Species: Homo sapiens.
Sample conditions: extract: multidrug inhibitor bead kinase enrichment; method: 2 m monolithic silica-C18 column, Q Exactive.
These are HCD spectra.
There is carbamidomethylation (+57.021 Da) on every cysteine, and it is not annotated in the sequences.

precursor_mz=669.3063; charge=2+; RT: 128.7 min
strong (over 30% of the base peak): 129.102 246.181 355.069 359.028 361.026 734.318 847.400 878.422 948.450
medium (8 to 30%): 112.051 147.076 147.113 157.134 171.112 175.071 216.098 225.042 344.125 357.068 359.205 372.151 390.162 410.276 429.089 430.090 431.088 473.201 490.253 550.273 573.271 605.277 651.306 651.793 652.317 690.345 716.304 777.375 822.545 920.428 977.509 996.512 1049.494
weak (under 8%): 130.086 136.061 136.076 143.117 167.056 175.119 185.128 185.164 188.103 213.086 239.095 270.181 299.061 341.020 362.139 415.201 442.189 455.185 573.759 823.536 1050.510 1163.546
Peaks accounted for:
734.32  y6
948.45  y8
847.40  y7
246.18  y2
129.10  y1-18
147.11  y1
1049.49  y9
147.08  a2
175.07  b2
490.25  y4
573.27  y10-18(2+)
605.28  y5
390.16  b4
372.15  b4-18
473.20  b5-18
716.30  b7-17
130.09  y1-17
573.76  y10-17(2+)
415.20  y7-18(2+)
1163.55  y10
Putative peptide: SSNTTIEDEDVK
P(correct): 0.99
Modified residues: none
Formula: C53H88N14O26
Theoretical neutral mass: 1336.5994 Da
Protein match: Calcium/calmodulin-dependent protein kinase type II subunit delta (CAMK2D, Q13557)
Position in protein: 333-344
Order not fixed by the main ion series: E9-D10